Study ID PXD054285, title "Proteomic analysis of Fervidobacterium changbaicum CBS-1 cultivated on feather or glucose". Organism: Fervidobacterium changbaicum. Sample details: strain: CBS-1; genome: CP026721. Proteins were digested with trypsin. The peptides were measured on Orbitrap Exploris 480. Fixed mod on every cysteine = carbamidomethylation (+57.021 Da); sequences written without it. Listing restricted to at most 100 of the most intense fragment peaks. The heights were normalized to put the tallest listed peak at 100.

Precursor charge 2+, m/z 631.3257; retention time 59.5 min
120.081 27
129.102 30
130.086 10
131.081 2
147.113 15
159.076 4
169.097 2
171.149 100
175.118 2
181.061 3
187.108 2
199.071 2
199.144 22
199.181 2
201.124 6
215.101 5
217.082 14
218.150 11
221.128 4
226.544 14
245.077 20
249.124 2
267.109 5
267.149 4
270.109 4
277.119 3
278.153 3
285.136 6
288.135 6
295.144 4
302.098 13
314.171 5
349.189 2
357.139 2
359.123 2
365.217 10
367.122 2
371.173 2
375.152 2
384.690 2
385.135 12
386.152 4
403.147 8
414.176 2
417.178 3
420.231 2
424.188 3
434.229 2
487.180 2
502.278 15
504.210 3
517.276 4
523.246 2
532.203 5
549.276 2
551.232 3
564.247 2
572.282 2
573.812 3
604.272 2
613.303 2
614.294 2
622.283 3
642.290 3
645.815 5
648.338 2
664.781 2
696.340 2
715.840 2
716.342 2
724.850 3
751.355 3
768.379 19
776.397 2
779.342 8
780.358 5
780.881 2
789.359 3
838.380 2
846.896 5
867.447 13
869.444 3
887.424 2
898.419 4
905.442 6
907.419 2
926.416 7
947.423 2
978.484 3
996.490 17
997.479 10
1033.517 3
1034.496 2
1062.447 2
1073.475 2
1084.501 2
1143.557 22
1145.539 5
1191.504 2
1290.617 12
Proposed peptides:
  DLKEQVEAAMK	90%
Mods: none | Formula: C53H92N14O19S | Calculated monoisotopic mass: 1260.6384 Da | Share of listed intensity explained: 14% | Bonds covered: 10 of 10 | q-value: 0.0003 | Measured neutral mass: 1260.637 Da | Order not shown by the fragments: none
Fragment annotation: y1-H2O (129.102), y1-NH3 (130.086), y1 (147.113), a2 (201.124), y2 (278.153), y3 (349.189), y4 (420.231), y9^2 (517.276), y5 (549.276), y10^2 (573.812), y6 (648.338), y7 (776.397), y8-H2O (887.424), y8 (905.442), y9 (1033.517)